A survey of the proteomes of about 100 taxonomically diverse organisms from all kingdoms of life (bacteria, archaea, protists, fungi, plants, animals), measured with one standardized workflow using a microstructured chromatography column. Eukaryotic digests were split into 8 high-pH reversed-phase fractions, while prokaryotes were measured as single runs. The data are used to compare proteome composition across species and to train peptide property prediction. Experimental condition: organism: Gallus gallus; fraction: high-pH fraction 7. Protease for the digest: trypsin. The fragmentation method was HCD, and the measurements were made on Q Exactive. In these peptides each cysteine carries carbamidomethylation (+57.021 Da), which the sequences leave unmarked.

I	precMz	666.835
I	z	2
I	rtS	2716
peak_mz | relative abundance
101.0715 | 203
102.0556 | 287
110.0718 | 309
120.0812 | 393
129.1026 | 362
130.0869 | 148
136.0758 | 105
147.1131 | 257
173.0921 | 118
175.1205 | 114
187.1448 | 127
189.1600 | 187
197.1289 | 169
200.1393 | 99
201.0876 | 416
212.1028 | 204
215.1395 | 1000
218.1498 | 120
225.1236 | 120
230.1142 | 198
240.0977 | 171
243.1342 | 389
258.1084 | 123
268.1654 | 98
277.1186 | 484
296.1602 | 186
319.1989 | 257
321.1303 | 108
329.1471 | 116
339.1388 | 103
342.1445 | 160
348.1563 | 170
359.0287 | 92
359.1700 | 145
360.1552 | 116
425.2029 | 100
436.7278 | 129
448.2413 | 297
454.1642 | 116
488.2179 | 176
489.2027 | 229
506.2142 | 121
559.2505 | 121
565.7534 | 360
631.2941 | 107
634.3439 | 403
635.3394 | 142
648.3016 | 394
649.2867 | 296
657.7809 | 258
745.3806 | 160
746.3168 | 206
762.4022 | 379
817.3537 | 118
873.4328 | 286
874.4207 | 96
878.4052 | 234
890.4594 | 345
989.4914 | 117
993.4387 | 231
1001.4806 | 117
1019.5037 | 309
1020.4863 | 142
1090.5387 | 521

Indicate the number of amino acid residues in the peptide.
The peptide has 12 residues.

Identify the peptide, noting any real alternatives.
* ELAEQQSVETAK (99%)

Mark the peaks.
147.1131: y1+ | 218.1498: y2+ | 319.1989: y3+ | 448.2413: y4+ | 634.3439: y6+ | 762.4022: y7+ | 890.4594: y8+ | 1019.5037: y9+ | 1090.5387: y10+ | 243.1342: b2+ | 129.1026: y1-H2O+ | 130.0869: y1-NH3+ | 200.1393: y2-H2O+ | 745.3806: y7-NH3+ | 873.4328: y8-NH3+ | 436.7278: y8-H2O++ | 225.1236: b2-H2O+ | 296.1602: b3-H2O+ | 425.2029: b4-H2O+ | 102.0556: a1+ | 215.1395: a2+ | 173.0921: internal-TA | 201.0876: internal-AE | 230.1142: internal-EQ-CO | 240.0977: internal-EQ-H2O | 258.1084: internal-EQ | 329.1471: internal-AEQ | 101.0715: immonium Q